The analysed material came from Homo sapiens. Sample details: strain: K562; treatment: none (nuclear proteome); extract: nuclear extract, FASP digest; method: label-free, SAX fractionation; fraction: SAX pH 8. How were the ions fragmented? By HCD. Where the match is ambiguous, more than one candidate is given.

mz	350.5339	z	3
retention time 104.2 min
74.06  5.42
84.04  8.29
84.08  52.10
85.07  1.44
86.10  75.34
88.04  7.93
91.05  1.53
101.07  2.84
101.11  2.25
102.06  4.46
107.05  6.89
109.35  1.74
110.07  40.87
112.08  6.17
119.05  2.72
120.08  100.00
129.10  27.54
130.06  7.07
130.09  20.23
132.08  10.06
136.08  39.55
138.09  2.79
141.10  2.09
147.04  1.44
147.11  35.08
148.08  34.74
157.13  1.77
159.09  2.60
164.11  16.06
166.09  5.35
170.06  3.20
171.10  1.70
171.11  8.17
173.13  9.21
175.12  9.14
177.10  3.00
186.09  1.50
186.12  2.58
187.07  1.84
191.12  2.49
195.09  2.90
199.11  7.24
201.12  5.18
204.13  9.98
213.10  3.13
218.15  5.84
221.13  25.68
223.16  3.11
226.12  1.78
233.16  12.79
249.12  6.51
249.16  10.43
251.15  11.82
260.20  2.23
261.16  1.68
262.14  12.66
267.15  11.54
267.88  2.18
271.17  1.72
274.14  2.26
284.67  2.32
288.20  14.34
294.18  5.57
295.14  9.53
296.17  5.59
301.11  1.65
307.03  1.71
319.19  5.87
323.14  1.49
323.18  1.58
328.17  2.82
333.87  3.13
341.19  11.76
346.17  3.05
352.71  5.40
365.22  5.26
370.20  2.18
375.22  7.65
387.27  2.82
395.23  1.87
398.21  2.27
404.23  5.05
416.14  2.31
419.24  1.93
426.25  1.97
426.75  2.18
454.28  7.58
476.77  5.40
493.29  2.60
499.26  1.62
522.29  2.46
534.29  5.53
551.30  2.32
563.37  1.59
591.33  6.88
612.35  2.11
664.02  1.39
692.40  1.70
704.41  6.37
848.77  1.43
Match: PTFLHLHGK
Confidence in the match: 99%
Lower-ranked matches: nothing close
Mass error: -1.8 ppm
Matched intensity: 59%
Backbone bonds with an ion: 8 of 8
From protein: FACT complex subunit SSRP1 (SSRP1, Q08945)
Protein positions: 220-228
Protein's organism: Homo sapiens
Measured neutral mass: 1048.580 Da
What each peak is: 147.11: y1 | 74.06: y1 2+ | 204.13: y2 | 341.19: y3 | 171.10: y3 2+ | 454.28: y4 | 591.33: y5 | 296.17: y5 2+ | 704.41: y6 | 352.71: y6 2+ | 426.25: y7 2+ | 476.77: y8 2+ | 199.11: b2 | 346.17: b3 | 129.10: y1-H2O | 130.09: y1-NH3 | 186.12: y2-H2O | 323.18: y3-H2O | 328.17: b3-H2O | 171.11: a2 | 195.09: internal HG | 221.13: internal TF-CO | 223.16: internal LH-CO | 233.16: internal FL-CO | 249.12: internal TF | 251.15: internal LH | 261.16: internal FL | 398.21: internal FLH | 499.26: internal TFLH | 84.08: imm. K-NH3 | 86.10: imm. L/I | 101.11: imm. K | 110.07: imm. H | 120.08: imm. F